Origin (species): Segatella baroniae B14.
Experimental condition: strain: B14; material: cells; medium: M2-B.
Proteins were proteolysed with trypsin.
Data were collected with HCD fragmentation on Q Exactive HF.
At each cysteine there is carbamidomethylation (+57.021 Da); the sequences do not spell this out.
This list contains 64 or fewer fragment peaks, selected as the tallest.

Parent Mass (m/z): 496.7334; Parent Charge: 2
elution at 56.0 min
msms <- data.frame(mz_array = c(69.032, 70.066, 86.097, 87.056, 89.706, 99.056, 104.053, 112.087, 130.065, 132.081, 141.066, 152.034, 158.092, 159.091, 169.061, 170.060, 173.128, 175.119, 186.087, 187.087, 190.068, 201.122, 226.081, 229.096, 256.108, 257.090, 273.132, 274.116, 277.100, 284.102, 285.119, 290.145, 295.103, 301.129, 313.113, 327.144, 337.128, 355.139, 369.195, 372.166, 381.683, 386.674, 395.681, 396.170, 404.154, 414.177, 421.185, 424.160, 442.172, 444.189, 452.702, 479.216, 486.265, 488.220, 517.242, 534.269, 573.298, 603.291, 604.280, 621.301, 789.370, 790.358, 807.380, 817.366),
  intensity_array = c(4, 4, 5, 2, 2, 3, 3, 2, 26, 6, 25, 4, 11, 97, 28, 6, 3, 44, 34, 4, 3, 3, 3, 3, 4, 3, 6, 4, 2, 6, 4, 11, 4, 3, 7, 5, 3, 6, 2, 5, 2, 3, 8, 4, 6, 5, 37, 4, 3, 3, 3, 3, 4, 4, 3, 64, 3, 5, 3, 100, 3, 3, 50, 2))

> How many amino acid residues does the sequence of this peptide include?
Its length is 8 residues.

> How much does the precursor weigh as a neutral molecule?
991.452 Da, from (m/z − 1.00728) × 2.

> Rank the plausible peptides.
1. ANWSLMDR [99%]

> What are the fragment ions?
mz,ion
621.301,y5
159.091,Imm-W
534.269,y4
807.380,y6
175.119,y1
421.185,y3
186.087,b2
169.061,b2-NH3
290.145,y2
158.092,a2
395.681,y6-NH3²⁺
404.154,y3-NH3
273.132,internal NW-CO
355.139,b3-NH3
86.097,Imm-L/I
372.166,b3
603.291,y5-H2O
274.116,internal WS
256.108,internal WS-H2O
488.220,p-NH3²⁺
442.172,b4-NH3
790.358,y6-NH3
201.122,internal SL
789.370,y6-H2O
301.129,internal NW
452.702,y7-NH3²⁺
517.242,y4-NH3
104.053,Imm-M
173.128,internal SL-CO
604.280,y5-NH3
112.087,Imm-R-NH3
87.056,Imm-N